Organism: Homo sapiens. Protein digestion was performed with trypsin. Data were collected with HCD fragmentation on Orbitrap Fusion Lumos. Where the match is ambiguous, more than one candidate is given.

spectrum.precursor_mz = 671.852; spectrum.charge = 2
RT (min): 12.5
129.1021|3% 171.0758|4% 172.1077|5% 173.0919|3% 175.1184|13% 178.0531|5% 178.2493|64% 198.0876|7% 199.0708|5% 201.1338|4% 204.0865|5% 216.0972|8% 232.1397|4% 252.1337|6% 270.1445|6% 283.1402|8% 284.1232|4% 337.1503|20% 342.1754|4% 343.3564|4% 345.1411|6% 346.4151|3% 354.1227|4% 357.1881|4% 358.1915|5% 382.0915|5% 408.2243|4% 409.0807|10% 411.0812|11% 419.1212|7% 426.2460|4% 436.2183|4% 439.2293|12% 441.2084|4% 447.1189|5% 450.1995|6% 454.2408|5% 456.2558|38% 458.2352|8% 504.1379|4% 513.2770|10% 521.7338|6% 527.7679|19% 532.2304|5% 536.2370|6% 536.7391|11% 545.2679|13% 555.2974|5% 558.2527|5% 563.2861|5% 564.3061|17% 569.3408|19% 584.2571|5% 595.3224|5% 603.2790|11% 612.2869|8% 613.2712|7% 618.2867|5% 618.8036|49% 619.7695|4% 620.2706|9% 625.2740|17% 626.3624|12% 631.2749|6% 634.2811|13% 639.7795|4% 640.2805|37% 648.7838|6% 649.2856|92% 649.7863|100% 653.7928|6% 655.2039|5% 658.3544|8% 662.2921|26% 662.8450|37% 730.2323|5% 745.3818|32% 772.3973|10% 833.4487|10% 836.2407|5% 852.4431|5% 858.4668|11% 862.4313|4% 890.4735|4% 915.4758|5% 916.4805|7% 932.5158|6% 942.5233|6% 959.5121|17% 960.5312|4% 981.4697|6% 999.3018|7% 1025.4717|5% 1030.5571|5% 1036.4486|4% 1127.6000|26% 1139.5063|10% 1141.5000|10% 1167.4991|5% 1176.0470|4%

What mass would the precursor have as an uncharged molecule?
Computed: 1341.689 Da. Method: (m/z − 1.00728) × 2.

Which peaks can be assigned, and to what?
175.1184  y1 +R
458.2352  y4 +PGE
545.2679  y5 +S
658.3544  y6 +L
745.3818  y7 +S
858.4668  y8 +L
959.5121  y9 +T
1030.5571  y10 +A
1127.6000  y11 +P
564.3061  y11(2+)
216.0972  b2 +QS
441.2084  y4-NH3
555.2974  y11-H2O(2+)
198.0876  b2-H2O
199.0708  b2-NH3
662.8450  p-H2O(2+)

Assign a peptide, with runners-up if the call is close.
  QSPATLSLSPGER | near certain

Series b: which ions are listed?
b2.